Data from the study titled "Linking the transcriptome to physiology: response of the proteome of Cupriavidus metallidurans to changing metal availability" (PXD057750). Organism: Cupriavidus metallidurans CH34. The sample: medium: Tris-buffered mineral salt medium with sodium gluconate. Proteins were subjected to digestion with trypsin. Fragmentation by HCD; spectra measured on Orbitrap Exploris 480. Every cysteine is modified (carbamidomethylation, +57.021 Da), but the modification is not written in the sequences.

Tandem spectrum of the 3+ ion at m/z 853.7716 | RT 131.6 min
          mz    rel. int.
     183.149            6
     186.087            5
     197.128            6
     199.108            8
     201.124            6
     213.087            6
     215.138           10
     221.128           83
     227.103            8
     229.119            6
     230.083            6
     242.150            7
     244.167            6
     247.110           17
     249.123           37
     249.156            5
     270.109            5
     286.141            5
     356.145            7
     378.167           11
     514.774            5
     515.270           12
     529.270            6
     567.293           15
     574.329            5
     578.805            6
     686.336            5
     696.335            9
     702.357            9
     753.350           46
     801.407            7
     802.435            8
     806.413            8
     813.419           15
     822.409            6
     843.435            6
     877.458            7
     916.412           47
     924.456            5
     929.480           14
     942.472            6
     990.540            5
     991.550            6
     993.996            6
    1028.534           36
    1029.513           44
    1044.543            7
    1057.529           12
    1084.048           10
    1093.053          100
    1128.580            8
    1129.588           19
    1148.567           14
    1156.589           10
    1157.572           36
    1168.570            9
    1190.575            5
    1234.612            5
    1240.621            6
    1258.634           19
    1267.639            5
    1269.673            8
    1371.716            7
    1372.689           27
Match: VM[Oxidation]VGAIDVATNTIETPEEVANTLR
Match probability: 90%
Modified residues: oxidation on M2; Calculated mass: 2558.2898 Da; Explained intensity: 19%; Bonds covered: 9 of 23; Observed mass: 2558.293 Da; Residues whose order the peaks leave open: V1-M2, V3-D7, A9-T12, P16-E17, E18-V19, A20-R24
Peak assignments: 247.11 is b2, 514.77 is y9^2+, 574.33 is y5, 702.36 is b7, 801.41 is b8, 802.44 is y7, 929.48 is y17^2+, 1028.53 is y9, 1129.59 is y10, 1148.57 is y22-NH3^2+, 1240.62 is y11-H2O, 1258.63 is y11, 1371.72 is y12